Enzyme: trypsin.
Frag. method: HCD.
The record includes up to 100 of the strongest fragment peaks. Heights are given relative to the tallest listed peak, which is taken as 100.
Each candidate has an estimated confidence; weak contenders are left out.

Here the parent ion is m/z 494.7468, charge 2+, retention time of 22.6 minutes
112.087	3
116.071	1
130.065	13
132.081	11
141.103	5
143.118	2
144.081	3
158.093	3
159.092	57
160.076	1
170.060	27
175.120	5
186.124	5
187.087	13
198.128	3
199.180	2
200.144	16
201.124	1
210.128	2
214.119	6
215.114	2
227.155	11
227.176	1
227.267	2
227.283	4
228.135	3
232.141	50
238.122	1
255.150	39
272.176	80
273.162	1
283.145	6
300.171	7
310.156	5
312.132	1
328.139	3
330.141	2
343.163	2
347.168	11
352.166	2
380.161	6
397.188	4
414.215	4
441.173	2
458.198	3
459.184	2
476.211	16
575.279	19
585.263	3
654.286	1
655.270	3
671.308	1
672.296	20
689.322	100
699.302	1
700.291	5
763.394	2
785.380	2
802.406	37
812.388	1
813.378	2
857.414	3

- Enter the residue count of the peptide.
  8 residues in total.

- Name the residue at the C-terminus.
  Residue: arginine (R).

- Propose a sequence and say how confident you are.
  WINVEDGR
Estimated confidence: 0.99

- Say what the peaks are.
  112.087,immonium R-NH3
158.093,y1-NH3
159.092,immonium W
175.120,y1
186.124,internal NV-CO
214.119,internal NV
215.114,y2-NH3
228.135,internal IN
232.141,y2
272.176,a2
300.171,b2
330.141,y3-NH3
343.163,internal NVE
347.168,y3
397.188,b3-NH3
414.215,b3
458.198,y4-H2O
459.184,y4-NH3
476.211,y4
575.279,y5
671.308,y6-H2O
672.296,y6-NH3
689.322,y6
785.380,y7-NH3
802.406,y7

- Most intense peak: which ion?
  It is y6 at m/z 689.322: the last 6 residues (NVEDGR), charge 1+.

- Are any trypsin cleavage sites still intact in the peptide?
  Zero missed sites.

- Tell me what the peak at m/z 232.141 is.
  The signal at m/z 232.141 is annotated y2: the last 2 residues (GR), charge 1+.

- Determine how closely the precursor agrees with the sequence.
  Theory gives m/z 494.7460; the error is then +1.7 ppm.